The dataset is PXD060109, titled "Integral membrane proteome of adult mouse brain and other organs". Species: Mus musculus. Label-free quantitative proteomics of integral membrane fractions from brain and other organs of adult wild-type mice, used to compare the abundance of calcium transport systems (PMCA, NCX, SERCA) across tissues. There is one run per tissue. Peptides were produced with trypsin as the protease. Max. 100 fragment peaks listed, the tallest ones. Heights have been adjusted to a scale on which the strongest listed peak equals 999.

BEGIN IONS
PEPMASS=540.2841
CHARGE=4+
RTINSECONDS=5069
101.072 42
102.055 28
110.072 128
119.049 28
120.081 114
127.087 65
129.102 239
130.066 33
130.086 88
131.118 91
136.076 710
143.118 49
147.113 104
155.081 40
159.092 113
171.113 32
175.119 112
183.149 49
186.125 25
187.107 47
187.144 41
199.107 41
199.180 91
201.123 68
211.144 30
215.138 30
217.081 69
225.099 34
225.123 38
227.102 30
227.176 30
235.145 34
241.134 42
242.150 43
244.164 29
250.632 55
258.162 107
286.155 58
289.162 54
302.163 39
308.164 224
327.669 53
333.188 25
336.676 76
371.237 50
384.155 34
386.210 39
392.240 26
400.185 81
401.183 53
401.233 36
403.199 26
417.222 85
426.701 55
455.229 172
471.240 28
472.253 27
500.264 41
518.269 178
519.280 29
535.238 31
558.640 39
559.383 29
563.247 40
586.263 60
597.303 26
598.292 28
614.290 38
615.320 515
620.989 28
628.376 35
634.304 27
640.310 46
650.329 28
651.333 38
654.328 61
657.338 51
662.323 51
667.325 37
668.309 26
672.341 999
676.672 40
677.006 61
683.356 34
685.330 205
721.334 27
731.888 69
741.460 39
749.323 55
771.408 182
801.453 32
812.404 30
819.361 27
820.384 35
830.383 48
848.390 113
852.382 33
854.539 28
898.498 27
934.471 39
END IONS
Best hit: LQDEPIHGEQLDSHVSLLK (high, 90%)
Chemical formula: C94H152N26O32 | Calculated mass: 2157.1066 Da | Matched intensity: 12% | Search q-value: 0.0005 | Taxon: Mus musculus | Measured neutral mass: 2157.107 Da
Explained peaks: 147.113 is y(1) | 187.144 is y(3)(2+) | 559.383 is y(5) | 392.240 is y(7)(2+) | 898.498 is y(8) | 731.888 is y(13)(2+) | 242.150 is b(2) | 129.102 is y(1)-18 | 130.086 is y(1)-17 | 225.123 is b(2)-17 | 101.072 is imm(Q) | 102.055 is imm(E) | 110.072 is imm(H)